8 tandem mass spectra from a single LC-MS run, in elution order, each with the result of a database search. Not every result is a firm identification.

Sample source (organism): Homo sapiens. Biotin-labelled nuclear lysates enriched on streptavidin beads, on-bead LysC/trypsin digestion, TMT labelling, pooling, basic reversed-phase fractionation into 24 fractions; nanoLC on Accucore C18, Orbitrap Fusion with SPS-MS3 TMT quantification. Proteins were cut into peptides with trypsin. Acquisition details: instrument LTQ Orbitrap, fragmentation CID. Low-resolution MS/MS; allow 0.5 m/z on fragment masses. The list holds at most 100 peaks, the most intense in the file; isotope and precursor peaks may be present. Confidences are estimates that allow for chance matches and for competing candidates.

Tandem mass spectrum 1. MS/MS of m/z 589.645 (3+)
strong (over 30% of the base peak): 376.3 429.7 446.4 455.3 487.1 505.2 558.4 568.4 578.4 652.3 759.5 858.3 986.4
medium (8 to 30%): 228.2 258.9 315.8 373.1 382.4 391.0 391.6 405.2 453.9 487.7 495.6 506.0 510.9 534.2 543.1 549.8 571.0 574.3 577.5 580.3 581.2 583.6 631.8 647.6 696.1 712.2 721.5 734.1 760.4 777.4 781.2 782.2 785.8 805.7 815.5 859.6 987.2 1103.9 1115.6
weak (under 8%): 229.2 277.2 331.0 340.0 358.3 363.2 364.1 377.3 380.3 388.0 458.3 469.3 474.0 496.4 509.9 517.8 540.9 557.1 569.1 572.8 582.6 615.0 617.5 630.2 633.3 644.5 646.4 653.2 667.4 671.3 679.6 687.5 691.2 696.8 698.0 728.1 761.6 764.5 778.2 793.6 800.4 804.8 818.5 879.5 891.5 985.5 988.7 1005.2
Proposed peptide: [+229.1629]-ESIAEVQEM[+15.9949]EK[+229.1629] (confidence 99%)
Monoisotopic mass: 1765.9174 Da | Backbone bonds with an ion: 7 of 10 | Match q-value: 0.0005
Fragment matches: 376.3 -> y1+, 377.3 -> y1+ iso1, 429.7 -> b6++, 455.3 -> y5++, 505.2 -> y2+, 506.0 -> y2+ iso1, 558.4 -> b8++, 583.6 -> p-H2O+++, 630.2 -> b4+, 631.8 -> b9++, 652.3 -> y3+, 653.2 -> y3+ iso1, 759.5 -> b5+, 760.4 -> b5+ iso1, 781.2 -> y4+, 858.3 -> b6+, 986.4 -> b7+, 987.2 -> b7+ iso1, 1115.6 -> b8+

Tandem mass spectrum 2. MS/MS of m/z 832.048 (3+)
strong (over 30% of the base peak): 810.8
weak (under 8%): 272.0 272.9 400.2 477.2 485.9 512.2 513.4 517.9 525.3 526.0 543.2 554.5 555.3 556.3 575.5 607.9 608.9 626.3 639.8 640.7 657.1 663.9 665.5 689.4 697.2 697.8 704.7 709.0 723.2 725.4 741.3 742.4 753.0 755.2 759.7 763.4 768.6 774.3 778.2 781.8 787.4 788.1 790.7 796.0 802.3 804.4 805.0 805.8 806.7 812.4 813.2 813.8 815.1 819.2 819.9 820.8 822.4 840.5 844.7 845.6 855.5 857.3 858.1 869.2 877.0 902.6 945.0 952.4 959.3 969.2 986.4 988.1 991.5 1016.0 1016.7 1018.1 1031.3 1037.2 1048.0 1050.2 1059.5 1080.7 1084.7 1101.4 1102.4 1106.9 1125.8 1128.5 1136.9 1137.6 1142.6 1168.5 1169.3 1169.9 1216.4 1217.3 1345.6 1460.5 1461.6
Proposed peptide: [+229.1629]-GIINDDEDDEDLMM[+15.9949]ASGRPR (confidence 45%); or [+229.1629]-GIINDDEDDEDLM[+15.9949]MASGRPR (confidence 45%)
Protein's organism: Homo sapiens
Fragment matches under the best match: 517.9 -> y9++, 697.2 -> y12++, 742.4 -> b5+, 787.4 -> b12++, 810.8 -> y14-NH3++ or y14-H2O++, 857.3 -> b6+, 858.1 -> b6+ iso1, 1101.4 -> b8+, 1102.4 -> b8+ iso1, 1216.4 -> b9+, 1217.3 -> b9+ iso1, 1460.5 -> b11+, 1461.6 -> b11+ iso1

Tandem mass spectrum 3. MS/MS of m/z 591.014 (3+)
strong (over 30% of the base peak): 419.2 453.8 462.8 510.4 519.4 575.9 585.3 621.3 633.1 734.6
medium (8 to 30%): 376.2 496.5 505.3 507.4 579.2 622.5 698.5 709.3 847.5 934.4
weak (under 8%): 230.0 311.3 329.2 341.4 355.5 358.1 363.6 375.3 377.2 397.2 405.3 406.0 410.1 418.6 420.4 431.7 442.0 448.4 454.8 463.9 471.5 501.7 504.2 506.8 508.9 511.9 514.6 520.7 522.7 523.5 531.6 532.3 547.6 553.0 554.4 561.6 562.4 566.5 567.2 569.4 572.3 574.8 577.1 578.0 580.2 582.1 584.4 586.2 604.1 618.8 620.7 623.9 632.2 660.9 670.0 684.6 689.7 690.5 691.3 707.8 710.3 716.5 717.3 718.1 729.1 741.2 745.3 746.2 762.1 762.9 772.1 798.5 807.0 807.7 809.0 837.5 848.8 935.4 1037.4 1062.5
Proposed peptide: [+229.1629]-QLTHQSIINMK[+229.1629] (confidence 99%)
Monoisotopic mass: 1770.0228 Da | Backbone bonds with an ion: 8 of 10 | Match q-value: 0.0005 | Protein's organism: Homo sapiens
Fragment matches: 376.2 -> y1+, 377.2 -> y1+ iso1, 419.2 -> b5++, 453.8 -> b6-H2O++, 462.8 -> b6++, 507.4 -> y2+, 510.4 -> b7-H2O++, 519.4 -> b7++, 572.3 -> b3+, 575.9 -> b8++, 585.3 -> p-H2O+++, 621.3 -> y3+, 622.5 -> y3+ iso1, 633.1 -> b9++, 698.5 -> b10++ or y10-H2O++, 709.3 -> b4+, 710.3 -> b4+ iso1, 734.6 -> y4+, 837.5 -> b5+, 847.5 -> y5+, 934.4 -> y6+, 935.4 -> y6+ iso1

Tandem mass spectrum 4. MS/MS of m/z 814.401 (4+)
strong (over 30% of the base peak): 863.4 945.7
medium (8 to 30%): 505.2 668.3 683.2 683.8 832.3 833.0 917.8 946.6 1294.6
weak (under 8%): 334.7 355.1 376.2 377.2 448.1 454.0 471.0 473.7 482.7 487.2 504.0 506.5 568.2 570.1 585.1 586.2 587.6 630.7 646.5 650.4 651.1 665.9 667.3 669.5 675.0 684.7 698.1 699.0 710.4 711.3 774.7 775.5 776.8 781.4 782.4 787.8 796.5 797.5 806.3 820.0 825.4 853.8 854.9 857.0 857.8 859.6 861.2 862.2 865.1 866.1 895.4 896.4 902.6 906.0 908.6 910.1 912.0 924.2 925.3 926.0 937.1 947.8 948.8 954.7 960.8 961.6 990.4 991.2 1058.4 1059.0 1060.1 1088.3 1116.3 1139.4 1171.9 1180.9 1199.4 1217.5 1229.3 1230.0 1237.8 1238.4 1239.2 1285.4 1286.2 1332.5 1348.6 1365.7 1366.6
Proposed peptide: [+229.1629]-RPPEPTTPWQEDPEPEDENLYEK[+229.1629] (confidence 99%)
Monoisotopic mass: 3253.5821 Da | Backbone bonds with an ion: 8 of 22 | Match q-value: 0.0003 | Protein's organism: Homo sapiens
Fragment matches: 376.2 -> y1+, 377.2 -> y1+ iso1, 487.2 -> y2-H2O+, 505.2 -> y2+, 646.5 -> b9++, 650.4 -> y3-H2O+, 668.3 -> y3+, 683.8 -> y9++, 710.4 -> b10++, 796.5 -> y11++, 832.3 -> b12++, 945.7 -> b14++, 1237.8 -> b19++

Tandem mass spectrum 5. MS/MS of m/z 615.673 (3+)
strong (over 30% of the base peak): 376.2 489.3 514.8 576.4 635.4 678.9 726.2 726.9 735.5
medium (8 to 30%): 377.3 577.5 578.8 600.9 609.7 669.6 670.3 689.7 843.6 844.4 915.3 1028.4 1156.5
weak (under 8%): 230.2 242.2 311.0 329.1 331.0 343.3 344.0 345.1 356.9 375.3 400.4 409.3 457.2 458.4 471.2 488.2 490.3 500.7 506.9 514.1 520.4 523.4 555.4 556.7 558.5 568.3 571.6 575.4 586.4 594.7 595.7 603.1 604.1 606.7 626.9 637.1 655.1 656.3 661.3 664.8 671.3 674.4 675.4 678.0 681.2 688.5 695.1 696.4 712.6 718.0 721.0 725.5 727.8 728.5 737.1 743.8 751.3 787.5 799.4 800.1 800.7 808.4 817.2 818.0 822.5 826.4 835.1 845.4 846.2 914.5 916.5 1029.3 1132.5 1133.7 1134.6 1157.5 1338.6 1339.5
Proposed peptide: [+229.1629]-EDYYDIQLSIK[+229.1629] (confidence 99%)
Monoisotopic mass: 1843.9973 Da | Backbone bonds with an ion: 6 of 10 | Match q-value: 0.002 | Protein's organism: Homo sapiens
Fragment matches: 345.1 -> y4++, 376.2 -> y1+, 377.3 -> y1+ iso1, 400.4 -> y5-H2O++, 409.3 -> y5++, 458.4 -> b5++, 489.3 -> y2+, 490.3 -> y2+ iso1, 514.8 -> b6++, 576.4 -> y3+, 577.5 -> y3+ iso1, 578.8 -> b7++, 609.7 -> p-H2O+++, 635.4 -> b8++, 670.3 -> b9-H2O++ or b9-NH3++, 678.9 -> b9++, 726.2 -> b10-H2O++, 735.5 -> b10++, 915.3 -> b5+, 916.5 -> b5+ iso1, 1028.4 -> b6+, 1029.3 -> b6+ iso1, 1156.5 -> b7+, 1157.5 -> b7+ iso1, 1338.6 -> b9-H2O+, 1339.5 -> b9-H2O+ iso1

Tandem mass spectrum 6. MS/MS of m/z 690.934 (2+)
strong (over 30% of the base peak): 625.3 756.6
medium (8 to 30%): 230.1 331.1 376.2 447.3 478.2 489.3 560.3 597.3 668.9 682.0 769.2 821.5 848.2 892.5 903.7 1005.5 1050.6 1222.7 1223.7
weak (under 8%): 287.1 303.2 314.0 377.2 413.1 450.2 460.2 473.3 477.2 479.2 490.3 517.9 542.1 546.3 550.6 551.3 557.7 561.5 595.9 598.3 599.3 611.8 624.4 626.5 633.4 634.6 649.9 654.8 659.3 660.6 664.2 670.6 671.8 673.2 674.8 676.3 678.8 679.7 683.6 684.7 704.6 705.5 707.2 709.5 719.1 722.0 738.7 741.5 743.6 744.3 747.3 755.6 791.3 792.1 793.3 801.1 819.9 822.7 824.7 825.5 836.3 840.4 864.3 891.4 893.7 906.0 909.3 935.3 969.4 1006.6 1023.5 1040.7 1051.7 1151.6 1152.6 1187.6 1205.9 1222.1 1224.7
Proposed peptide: [+229.1629]-TFFPVALK[+229.1629] (confidence 99%)
Monoisotopic mass: 1379.8583 Da | Backbone bonds with an ion: 7 of 7 | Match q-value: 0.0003 | Protein's organism: Homo sapiens
Fragment matches: 303.2 -> a1+, 331.1 -> b1+, 376.2 -> y1+, 377.2 -> y1+ iso1, 450.2 -> a2+, 460.2 -> b2-H2O+, 478.2 -> b2+, 479.2 -> b2+ iso1, 489.3 -> y2+, 490.3 -> y2+ iso1, 560.3 -> y3+, 561.5 -> y3+ iso1, 597.3 -> a3+, 625.3 -> b3+, 626.5 -> b3+ iso1, 659.3 -> y4+, 682.0 -> p-H2O++, 756.6 -> y5+, 821.5 -> b5+, 892.5 -> b6+, 903.7 -> y6+, 1005.5 -> b7+, 1006.6 -> b7+ iso1, 1050.6 -> y7+, 1051.7 -> y7+ iso1

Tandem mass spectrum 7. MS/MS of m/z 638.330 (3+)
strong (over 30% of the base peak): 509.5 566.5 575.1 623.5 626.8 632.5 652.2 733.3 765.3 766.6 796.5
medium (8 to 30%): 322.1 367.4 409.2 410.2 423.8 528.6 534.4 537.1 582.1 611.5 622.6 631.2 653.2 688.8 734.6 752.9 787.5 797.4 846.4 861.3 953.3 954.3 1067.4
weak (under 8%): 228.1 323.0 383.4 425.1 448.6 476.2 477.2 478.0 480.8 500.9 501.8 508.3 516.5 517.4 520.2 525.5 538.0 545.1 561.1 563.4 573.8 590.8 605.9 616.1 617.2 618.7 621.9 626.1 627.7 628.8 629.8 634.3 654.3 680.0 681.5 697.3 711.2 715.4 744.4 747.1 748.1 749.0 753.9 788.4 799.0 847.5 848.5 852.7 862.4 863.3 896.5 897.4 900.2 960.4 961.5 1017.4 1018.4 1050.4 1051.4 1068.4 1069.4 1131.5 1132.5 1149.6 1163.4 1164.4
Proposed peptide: [+229.1629]-M[+15.9949]VSAVLNGMLDQSFR (confidence 99%)
Monoisotopic mass: 1911.9749 Da | Backbone bonds with an ion: 11 of 14 | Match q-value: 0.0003 | Protein's organism: Homo sapiens
Fragment matches: 322.1 -> y2+, 409.2 -> y3+, 410.2 -> y3+ iso1, 423.8 -> b6++, 476.2 -> b2+, 477.2 -> y8++, 509.5 -> b8++, 520.2 -> y4-NH3+, 534.4 -> y9++, 537.1 -> y4+, 538.0 -> y4+ iso1, 575.1 -> b9++, 590.8 -> y10++, 631.2 -> b10++ or y11-H2O++, 632.5 -> p-H2O+++, 634.3 -> b4+, 652.2 -> y5+, 653.2 -> y5+ iso1, 688.8 -> b11++, 733.3 -> b5+, 752.9 -> b12++, 765.3 -> y6+, 787.5 -> b13-H2O++, 796.5 -> b13++, 846.4 -> b6+, 847.5 -> b6+ iso1, 861.3 -> b14-H2O++ or b14-NH3++, 953.3 -> y8+, 954.3 -> y8+ iso1, 960.4 -> b7+, 961.5 -> b7+ iso1, 1017.4 -> b8+, 1067.4 -> y9+, 1068.4 -> y9+ iso1

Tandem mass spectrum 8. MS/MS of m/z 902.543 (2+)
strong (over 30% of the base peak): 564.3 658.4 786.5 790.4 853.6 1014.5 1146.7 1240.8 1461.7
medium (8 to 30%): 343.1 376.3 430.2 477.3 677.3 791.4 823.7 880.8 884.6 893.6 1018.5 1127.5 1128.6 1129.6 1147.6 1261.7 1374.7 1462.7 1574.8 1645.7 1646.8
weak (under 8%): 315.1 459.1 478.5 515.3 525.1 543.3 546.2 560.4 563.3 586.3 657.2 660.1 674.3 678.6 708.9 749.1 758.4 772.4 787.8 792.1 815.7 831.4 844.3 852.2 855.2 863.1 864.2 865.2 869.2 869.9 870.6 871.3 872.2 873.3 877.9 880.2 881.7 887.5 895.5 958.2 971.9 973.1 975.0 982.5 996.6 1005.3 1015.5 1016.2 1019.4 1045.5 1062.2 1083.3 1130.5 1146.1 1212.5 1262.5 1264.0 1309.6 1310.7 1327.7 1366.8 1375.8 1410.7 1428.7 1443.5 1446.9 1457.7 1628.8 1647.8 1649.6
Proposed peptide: [+229.1629]-ISLDQIDLLSTK[+229.1629] (confidence 99%)
Monoisotopic mass: 1803.0759 Da | Backbone bonds with an ion: 10 of 11 | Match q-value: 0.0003 | Protein's organism: Homo sapiens
Fragment matches: 315.1 -> a1+, 343.1 -> b1+, 376.3 -> y1+, 430.2 -> b2+, 477.3 -> y2+, 515.3 -> a3+, 543.3 -> b3+, 546.2 -> y3-H2O+, 564.3 -> y3+, 658.4 -> b4+, 677.3 -> y4+, 758.4 -> a5+, 772.4 -> y5-H2O+, 786.5 -> b5+, 790.4 -> y5+, 791.4 -> y5+ iso1, 887.5 -> y6-H2O+, 893.6 -> p-H2O++, 996.6 -> b7-H2O+, 1014.5 -> b7+, 1015.5 -> b7+ iso1, 1018.5 -> y7+, 1019.4 -> y7+ iso1, 1127.5 -> b8+, 1128.6 -> y8-H2O+, 1146.7 -> y8+, 1147.6 -> y8+ iso1, 1240.8 -> b9+, 1261.7 -> y9+, 1262.5 -> y9+ iso1, 1309.6 -> b10-H2O+, 1327.7 -> b10+, 1374.7 -> y10+, 1375.8 -> y10+ iso1, 1410.7 -> b11-H2O+, 1428.7 -> b11+, 1461.7 -> y11+, 1462.7 -> y11+ iso1